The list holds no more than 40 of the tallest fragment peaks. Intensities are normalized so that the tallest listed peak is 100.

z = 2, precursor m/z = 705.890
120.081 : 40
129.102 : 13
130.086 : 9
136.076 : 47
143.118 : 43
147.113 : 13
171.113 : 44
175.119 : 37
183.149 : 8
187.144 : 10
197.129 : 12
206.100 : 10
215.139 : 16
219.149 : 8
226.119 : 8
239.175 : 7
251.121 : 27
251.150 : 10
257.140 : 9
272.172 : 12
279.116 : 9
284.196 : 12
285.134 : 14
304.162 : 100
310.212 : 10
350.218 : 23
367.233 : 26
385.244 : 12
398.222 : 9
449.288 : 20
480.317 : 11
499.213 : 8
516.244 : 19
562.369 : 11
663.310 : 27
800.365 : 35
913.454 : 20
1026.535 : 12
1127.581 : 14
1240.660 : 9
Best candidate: AVLTLLHFPDER (0.99)
Mods: none
Formula: C65H103N17O18
Calculated monoisotopic mass: 1409.7667 Da
Explained intensity: 69%
Bond coverage: 9 of 11
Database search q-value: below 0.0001
From protein: Peptide deformylase (def, B4EZ65)
Ions assigned:
304.16 y2
171.11 b2
143.12 a2
120.08 imm(F)
175.12 y1
800.37 y6
663.31 y5
367.23 b4-H2O
913.45 y7
516.24 y4
215.14 internal-LT
1127.58 y9
285.13 internal-HF
385.24 b4
197.13 internal-LT-H2O
1026.54 y8
284.20 b3
480.32 b5-H2O
251.15 internal-LH
187.14 internal-LT-CO
1240.66 y10
257.14 internal-HF-CO
499.21 y4-NH3

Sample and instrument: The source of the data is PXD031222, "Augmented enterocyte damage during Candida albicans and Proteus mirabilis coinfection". The study covers Candida albicans and Proteus mirabilis HI4320. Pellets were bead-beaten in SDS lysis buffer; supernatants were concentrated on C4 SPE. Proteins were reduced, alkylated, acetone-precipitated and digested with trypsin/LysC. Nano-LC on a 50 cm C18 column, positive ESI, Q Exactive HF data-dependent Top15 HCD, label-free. Proteins were cut into peptides with trypsin. Mass spectrometer: Q Exactive HF.